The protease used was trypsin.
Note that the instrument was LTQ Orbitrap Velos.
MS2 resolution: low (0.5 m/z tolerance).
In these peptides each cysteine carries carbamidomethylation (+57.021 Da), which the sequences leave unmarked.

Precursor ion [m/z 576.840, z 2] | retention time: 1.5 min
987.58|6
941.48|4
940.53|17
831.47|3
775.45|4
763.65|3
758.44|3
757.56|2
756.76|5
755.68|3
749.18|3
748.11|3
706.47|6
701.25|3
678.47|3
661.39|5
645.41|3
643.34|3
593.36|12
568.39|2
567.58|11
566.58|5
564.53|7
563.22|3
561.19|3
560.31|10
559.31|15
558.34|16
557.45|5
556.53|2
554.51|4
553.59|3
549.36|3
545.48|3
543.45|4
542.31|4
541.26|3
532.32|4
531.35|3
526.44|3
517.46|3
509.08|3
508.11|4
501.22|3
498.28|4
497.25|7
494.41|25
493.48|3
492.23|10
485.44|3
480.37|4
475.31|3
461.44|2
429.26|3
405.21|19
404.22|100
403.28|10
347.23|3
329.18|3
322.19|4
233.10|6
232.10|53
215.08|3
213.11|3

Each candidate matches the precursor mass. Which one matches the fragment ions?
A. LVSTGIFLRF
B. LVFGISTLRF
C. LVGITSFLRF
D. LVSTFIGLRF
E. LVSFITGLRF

Final answer: E, LVSFITGLRF.

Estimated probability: 99%
Peak assignments:
213.11: b(2)
322.19: y(2)
429.26: b(4)-H2O
475.31: y(4)-NH3
492.23: y(4)
494.41: b(9)(2+)
532.32: a(5)
542.31: b(5)-H2O
567.58: precursor-H2O(2+)
593.36: y(5)
643.34: b(6)-H2O
661.39: b(6)
706.47: y(6)
831.47: b(8)
940.53: y(8)
941.48: y(8) 13C
987.58: b(9)